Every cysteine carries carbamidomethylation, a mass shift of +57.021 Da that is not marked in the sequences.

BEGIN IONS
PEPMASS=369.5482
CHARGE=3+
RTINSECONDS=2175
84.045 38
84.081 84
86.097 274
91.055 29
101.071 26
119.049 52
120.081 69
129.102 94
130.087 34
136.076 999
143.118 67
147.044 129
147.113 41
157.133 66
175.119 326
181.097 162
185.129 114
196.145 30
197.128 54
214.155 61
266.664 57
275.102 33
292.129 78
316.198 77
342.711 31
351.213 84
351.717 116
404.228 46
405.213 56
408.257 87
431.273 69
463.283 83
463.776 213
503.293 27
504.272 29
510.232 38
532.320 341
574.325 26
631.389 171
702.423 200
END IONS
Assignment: YQLAVTQRK
Certainty: high, 99%
PTMs: none | Calculated monoisotopic mass: 1105.6244 Da | Error: -1.5 ppm | Explained intensity: 73% | Cleavages seen: 6 of 8 | From protein: Amine oxidase [copper-containing] 3 (AOC3, Q16853) | Protein's organism: Homo sapiens
Interpreted peaks:
mz,ion
147.113,y1
431.273,y3
532.320,y4
266.664,y4++
631.389,y5
316.198,y5++
702.423,y6
351.717,y6++
408.257,y7++
292.129,b2
405.213,b3
129.102,y1-H2O
130.087,y1-NH3
342.711,y6-H2O++
463.283,y8-H2O++
463.776,y8-NH3++
275.102,b2-NH3
157.133,int. LA-CO
185.129,int. LA
84.045,imm Q-NH3
84.081,imm K-NH3
86.097,imm L/I
101.071,imm Q
136.076,imm Y

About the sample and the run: The sample analysed here came from Homo sapiens. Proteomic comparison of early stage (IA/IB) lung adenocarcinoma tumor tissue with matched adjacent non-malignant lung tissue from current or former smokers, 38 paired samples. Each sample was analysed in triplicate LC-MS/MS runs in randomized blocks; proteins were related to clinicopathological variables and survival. Sample conditions: material: lung tissue; clinical group: adjacent non-malignant lung tissue; method: nanoLC-MS/MS, Q Exactive Plus, data-dependent, label-free. The enzyme used for digestion was trypsin. For these spectra the fragmentation method was HCD.